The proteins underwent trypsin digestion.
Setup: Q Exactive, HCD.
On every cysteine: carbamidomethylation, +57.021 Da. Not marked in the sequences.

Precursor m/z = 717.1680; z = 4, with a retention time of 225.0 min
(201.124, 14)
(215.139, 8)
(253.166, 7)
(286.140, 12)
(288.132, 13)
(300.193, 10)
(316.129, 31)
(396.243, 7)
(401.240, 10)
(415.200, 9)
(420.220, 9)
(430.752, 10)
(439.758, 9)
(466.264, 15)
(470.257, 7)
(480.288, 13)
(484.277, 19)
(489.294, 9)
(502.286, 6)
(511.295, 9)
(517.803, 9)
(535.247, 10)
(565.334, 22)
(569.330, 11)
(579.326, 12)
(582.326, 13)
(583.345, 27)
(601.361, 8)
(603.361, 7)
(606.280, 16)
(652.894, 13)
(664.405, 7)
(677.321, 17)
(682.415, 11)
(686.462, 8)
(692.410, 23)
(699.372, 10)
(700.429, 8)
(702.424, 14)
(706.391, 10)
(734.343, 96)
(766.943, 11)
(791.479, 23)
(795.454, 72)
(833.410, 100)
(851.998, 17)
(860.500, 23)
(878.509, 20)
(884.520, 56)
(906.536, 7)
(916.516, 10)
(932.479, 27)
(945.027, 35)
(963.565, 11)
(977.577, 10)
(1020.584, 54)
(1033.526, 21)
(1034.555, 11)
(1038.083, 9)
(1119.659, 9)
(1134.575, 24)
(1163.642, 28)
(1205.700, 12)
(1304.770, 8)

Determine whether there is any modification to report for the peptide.
Nope.

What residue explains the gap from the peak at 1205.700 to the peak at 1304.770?
That is a gap of 99.070, so it matches valine (V) (residue mass 99.068).

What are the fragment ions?
884.520 = y8; 511.295 = y9++; 1205.700 = y11; 603.361 = y11++; 1304.770 = y12; 652.894 = y12++; 702.424 = y13++; 766.943 = y14++; 795.454 = y15++; 851.998 = y16++; 916.516 = y17++; 945.027 = y18++; 1038.083 = y20++; 579.326 = b5; 692.410 = b6; 791.479 = b7; 396.243 = b7++; 878.509 = b8; 439.758 = b8++; 977.577 = b9; 489.294 = b9++; 517.803 = b10++; 1163.642 = b11; 582.326 = b11++; 502.286 = y9-H2O++; 253.166 = b2-NH3; 860.500 = b8-H2O; 430.752 = b8-H2O++; 480.288 = b9-H2O++; 201.124 = int(TV); 286.140 = int(VGE); 300.193 = int(LVS)

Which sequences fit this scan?
LRPPDLVSVGEIGEVVALHPLETVAVR
Conf.: 90%

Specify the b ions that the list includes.
b5, b6, b7, b8, b9, b10 and b11.

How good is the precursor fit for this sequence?
Taking 717.1604 as the calculated m/z, the error equals +10.6 ppm.

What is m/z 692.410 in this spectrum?
The signal at m/z 692.410 corresponds to b6, namely the first 6 residues (LRPPDL), charge 1+.